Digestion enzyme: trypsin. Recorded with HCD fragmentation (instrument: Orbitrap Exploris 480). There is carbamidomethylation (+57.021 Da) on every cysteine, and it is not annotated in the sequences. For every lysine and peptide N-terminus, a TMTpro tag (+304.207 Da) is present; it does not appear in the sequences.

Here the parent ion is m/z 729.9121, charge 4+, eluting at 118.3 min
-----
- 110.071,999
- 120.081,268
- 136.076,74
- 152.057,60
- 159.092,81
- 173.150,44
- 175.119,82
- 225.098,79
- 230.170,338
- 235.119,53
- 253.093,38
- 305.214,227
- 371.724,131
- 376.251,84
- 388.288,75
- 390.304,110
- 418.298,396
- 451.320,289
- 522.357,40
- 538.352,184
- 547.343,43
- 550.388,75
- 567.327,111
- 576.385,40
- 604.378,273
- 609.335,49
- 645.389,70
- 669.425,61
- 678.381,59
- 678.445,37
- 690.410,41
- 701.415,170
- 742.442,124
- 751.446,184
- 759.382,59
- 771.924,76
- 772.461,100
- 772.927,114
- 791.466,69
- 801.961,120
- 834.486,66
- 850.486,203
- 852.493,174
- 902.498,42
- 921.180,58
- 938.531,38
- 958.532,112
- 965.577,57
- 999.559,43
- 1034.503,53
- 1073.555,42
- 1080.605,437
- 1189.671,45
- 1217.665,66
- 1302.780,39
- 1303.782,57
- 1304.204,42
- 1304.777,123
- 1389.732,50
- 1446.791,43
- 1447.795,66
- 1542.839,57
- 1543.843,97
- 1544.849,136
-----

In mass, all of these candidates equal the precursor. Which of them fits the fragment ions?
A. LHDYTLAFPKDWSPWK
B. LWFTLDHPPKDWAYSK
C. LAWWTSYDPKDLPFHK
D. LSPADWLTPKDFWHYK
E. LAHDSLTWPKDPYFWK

B

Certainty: confident
What each peak is:
immonium H: 110.071
b6: 1080.605
b1: 418.298
y1: 451.320
b2: 604.378
immonium F: 120.081
intact tag: 305.214
y9++: 850.486
y2: 538.352
b3: 751.446
b4: 852.493
y3: 701.415
PPKD internal: 742.442
y8++: 801.961
y5: 958.532
y9+++: 567.327
a1: 390.304
immonium W: 159.092
DH-CO internal: 225.098
immonium Y: 136.076
PKD internal: 645.389
b7: 1217.665
b4-H2O: 834.486
b5: 965.577
HP internal: 235.119
b7++: 609.335
a7: 1189.671
PPKDWA internal: 999.559
y6: 1073.555
a2: 576.385
DH internal: 253.093
Likely co-fragmented peptide: LEMIFAK [z=2] - y2 522.357, b2 547.343, y3 669.425, b3 678.381, b4 791.466, b5 938.531